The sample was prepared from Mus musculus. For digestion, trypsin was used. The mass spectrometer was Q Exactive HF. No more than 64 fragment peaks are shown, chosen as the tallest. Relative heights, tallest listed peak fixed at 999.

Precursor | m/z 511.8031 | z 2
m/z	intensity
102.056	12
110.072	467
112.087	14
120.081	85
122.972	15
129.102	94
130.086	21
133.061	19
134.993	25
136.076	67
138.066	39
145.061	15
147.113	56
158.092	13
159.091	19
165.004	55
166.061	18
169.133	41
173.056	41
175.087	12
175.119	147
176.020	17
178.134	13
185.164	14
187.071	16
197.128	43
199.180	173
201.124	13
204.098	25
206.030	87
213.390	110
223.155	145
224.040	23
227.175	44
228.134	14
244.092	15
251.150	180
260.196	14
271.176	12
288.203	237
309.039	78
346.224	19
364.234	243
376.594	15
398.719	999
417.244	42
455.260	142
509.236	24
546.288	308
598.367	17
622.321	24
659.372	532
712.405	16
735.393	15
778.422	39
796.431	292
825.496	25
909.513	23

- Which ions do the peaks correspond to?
    102.056 imm(E)
  110.072 imm(H)
  112.087 imm(R-17)
  158.092 y1-17
  175.119 y1
  199.180 a2
  223.155 int. LH-28
  227.175 b2
  251.150 int. LH
  271.176 y2-17
  288.203 y2
  346.224 b3-18
  364.234 b3
  398.719 y6^2
  417.244 y3
  455.260 y7^2
  509.236 int. HIEE
  546.288 y4
  659.372 y5
  778.422 y6-18
  796.431 y6
  909.513 y7

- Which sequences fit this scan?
  1. LLHIEELR [very strong, 99%]

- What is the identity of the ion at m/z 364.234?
  The m/z 364.234 peak is b3, meaning the first 3 residues (LLH), charge 1+.